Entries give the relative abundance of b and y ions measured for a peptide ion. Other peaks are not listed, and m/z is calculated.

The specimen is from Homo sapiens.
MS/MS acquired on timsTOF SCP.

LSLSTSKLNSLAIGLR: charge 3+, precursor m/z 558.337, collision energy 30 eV
288.203:27 "y2";314.207:67 "b3";345.224:83 "y3";365.235:19 "y7 2+";401.239:25 "b4";458.309:37 "y4";502.287:31 "b5";529.346:95 "y5"
542.846:74 "y10 2+";586.362:80 "y11 2+";608.351:27 "b12 2+";636.885:54 "y12 2+";642.430:57 "y6";680.401:78 "y13 2+";717.414:34 "b7";729.462:83 "y7"
736.943:54 "y14 2+";780.459:100 "y15 2+";843.505:29 "y8";944.541:31 "b9";956.589:72 "y9"

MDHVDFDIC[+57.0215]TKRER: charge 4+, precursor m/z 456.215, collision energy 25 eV
294.682:41 "y4 2+";304.162:34 "y2";345.206:61 "y5 2+";384.134:36 "b3";425.222:60 "y6 2+";430.666:21 "b7 2+";481.764:63 "y7 2+";483.202:34 "b4"
539.277:100 "y8 2+";588.358:16 "y4";598.229:42 "b5";612.811:41 "y9 2+";670.325:31 "y10 2+";719.859:45 "y11 2+";745.297:46 "b6";788.388:53 "y12 2+"
860.324:15 "b7"

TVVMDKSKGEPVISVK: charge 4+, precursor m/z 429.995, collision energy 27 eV
246.181:21 "y2";333.213:35 "y3";446.297:100 "y4";538.276:35 "b10 2+";545.366:23 "y5";586.803:45 "b11 2+";642.419:23 "y6"

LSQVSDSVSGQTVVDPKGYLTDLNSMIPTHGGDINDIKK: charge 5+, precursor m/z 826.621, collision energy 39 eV
201.123:49 "b2";275.208:93 "y2";329.182:26 "b3";388.292:53 "y3";423.240:40 "y7 2+";428.250:40 "b4";515.282:67 "b5";548.791:86 "y10 2+"
599.315:22 "y11 2+";617.362:50 "y5";630.309:100 "b6";647.841:83 "y12 2+";704.383:61 "y13 2+";717.341:57 "b7";730.446:50 "y6";769.903:47 "y14 2+"
813.419:85 "y15 2+";816.410:95 "b8";864.444:29 "b17 2+";870.441:40 "y16 2+";902.494:55 "y8";903.442:60 "b9";926.983:45 "y17 2+";959.516:30 "y9"
984.496:89 "y18 2+";1096.575:10 "y10";1294.675:32 "y12"

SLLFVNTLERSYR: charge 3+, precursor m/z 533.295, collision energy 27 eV
425.214:63 "y3";581.315:59 "y4";642.838:60 "y10 2+";699.380:42 "y11 2+";710.358:100 "y5";775.435:29 "b7";823.442:51 "y6";1017.562:19 "b9"

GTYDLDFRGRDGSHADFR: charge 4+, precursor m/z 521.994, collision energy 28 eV
322.187:100 "y2";437.214:3 "y3";508.251:14 "y4";513.238:19 "b9 2+";550.251:40 "b5";559.260:12 "y10 2+";591.289:15 "b10 2+";637.311:31 "y11 2+"
732.342:6 "y6";768.359:11 "y13 2+";789.364:3 "y7";968.447:10 "b8"

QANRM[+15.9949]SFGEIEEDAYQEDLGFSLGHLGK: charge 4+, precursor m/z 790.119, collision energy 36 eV
309.145:50 "b5 2+";312.695:46 "y6 2+";317.218:67 "y3";352.661:38 "b6 2+";429.745:51 "y8 2+";454.277:30 "y4";454.706:38 "b8 2+";458.256:25 "y9 2+"
470.247:28 "b4";511.299:29 "y5";514.798:43 "y10 2+";519.227:73 "b9 2+";575.769:40 "b10 2+";617.282:12 "b5";624.383:30 "y6";636.833:40 "y12 2+"
640.290:36 "b11 2+";700.862:34 "y13 2+";704.314:12 "b6";704.812:11 "b12 2+";711.415:40 "y7";762.325:30 "b13 2+";782.394:34 "y14 2+";797.844:36 "b14 2+"
817.912:42 "y15 2+";851.383:6 "b7";858.483:39 "y8";875.426:59 "y16 2+";908.404:20 "b8";915.505:100 "y9";939.947:33 "y17 2+";943.405:27 "b16 2+"
1004.468:27 "y18 2+";1028.589:30 "y10";1037.447:23 "b9";1143.616:17 "y11";1272.658:22 "y12"

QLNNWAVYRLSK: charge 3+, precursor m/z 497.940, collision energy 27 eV
234.145:74 "y2";333.700:80 "y5 2+";347.229:55 "y3";356.193:40 "b3";383.235:69 "y6 2+";418.753:85 "y7 2+";470.236:78 "b4";503.330:10 "y4"
511.793:71 "y8 2+";568.814:54 "y9 2+";625.836:20 "y10 2+";666.393:83 "y5";727.352:21 "b6";765.462:100 "y6";836.499:41 "y7";1022.578:52 "y8"

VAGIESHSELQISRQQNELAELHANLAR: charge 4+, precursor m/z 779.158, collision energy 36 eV
228.134:51 "b3";397.735:62 "y7 2+";473.283:47 "y4";544.320:57 "y5";681.379:69 "y6";694.352:100 "b7";794.463:43 "y7";994.543:30 "y9"
1167.120:12 "y20 2+"

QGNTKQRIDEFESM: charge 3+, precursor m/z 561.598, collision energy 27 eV
237.090:36 "y2";401.178:86 "b4";521.275:73 "b9 2+";529.273:58 "b5";585.797:100 "b10 2+";641.808:54 "y10 2+";659.331:22 "b11 2+";723.852:89 "b12 2+"
767.368:57 "b13 2+"